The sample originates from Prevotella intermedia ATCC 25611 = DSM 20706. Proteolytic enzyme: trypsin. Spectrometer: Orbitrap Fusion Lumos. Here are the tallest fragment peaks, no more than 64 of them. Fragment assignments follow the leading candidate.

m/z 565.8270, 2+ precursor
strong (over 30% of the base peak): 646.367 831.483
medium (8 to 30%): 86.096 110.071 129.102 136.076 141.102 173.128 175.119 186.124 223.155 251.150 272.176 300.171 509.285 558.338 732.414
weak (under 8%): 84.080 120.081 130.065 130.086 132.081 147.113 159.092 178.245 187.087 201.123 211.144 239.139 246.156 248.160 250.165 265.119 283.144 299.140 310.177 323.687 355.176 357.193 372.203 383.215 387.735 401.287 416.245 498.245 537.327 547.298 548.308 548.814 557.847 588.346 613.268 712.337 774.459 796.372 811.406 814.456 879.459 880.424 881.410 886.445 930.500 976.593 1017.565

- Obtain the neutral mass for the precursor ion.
  It comes to 1129.639 Da, via (m/z − 1.00728) × 2.

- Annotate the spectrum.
  175.119: y1 +R | 646.367: y5 | 323.687: y5^2 | 774.459: y6 +K | 387.735: y6^2 | 831.483: y7 +G | 416.245: y7^2 | 1017.565: y8 +W | 509.285: y8^2 | 300.171: b2 +LW | 357.193: b3 +G | 814.456: y7-NH3 | 272.176: a2 | 186.124: internal GK | 372.203: internal WGK | 84.080: immonium K-NH3 | 86.096: immonium L/I | 120.081: immonium F | 159.092: immonium W

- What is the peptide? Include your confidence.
  LWGKPFQVR (prob. 99%)

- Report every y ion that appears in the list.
  y1, y5, y6, y7 and y8.

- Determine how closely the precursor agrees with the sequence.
  Theoretical m/z = 565.8271, thus error = -0.2 ppm.

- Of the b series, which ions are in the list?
  b2 and b3.